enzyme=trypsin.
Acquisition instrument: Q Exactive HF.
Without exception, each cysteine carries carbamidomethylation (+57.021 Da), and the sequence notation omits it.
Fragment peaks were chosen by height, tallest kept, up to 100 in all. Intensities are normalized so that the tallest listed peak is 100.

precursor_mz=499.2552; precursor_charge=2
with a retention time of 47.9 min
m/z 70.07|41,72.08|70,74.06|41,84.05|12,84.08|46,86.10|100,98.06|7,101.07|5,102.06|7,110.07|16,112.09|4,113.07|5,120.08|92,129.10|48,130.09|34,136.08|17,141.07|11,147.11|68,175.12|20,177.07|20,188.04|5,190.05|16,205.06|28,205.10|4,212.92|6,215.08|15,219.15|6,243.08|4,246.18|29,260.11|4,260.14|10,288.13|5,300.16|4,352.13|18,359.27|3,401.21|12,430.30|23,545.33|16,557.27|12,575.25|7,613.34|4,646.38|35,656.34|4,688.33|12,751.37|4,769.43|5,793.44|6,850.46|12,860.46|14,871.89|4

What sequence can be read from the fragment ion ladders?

Precursor record: m/z 499.2552 | charge 2+ | neutral mass 996.496 Da.

Stepping through the y ions from the C-terminus, beginning from water plus a proton (19.018):
y1 147.11: +128.09 = K
y2 246.18: +99.07 = V
y3 359.27: +113.09 = L/I
y4 430.30: +71.03 = A
y5 545.33: +115.03 = D
y6 646.38: +101.05 = T
y7 793.44: +147.06 = F
y8 850.46: +57.02 = G
From: last y ion; to: whole peptide (MH+); difference: 147.04 = M(+15.99)

In the b series, reading runs from the N-terminus and begins at a proton (1.007):
b2 205.06: +204.05 = maybe G + M(+15.99); order not shown
b3 352.13: +147.07 = F

Peptide match M[+15.9949]GFTDALVK; calc. mass 996.495 Da. Caveat: nothing in these steps tells L from I.

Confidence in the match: confident, 99%
Ions assigned:
mz,ion
86.10,imm L/I
120.08,imm F
72.08,imm V
147.11,y1
129.10,y1-H2O
84.08,imm K-NH3
74.06,imm T
646.38,y6
130.09,y1-NH3
246.18,y2
205.06,b2
430.30,y4
177.07,a2
352.13,b3
545.33,y5
850.46,y8
688.33,b7-CH4SO
401.21,internal TDAL
141.07,b2-CH4SO
575.25,b6-CH4SO
793.44,y7
288.13,b3-CH4SO
205.10,internal GF
300.16,internal DAL
359.27,y3